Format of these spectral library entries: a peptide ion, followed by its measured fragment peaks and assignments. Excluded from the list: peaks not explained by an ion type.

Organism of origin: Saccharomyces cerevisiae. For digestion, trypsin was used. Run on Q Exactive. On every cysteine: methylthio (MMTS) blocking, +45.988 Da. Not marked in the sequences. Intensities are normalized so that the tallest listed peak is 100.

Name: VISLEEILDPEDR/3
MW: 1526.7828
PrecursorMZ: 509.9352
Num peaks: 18
173.128 4 int(IS-CO)
175.119 16 y1
183.112 4 int(IS-H2O)
185.165 15 a2
201.123 11 int(IS)
213.160 9 b2
215.139 3 int(LE-CO)
229.119 4 int(LD)
243.132 3 int(LE)
258.624 11 y4²⁺
259.094 5 int(EE)
290.145 12 y2
419.187 6 y3
459.209 11 int(SLEE)
516.241 100 y4
631.266 14 y5
671.361 9 b6
744.350 12 y6
Estimated probability: 99%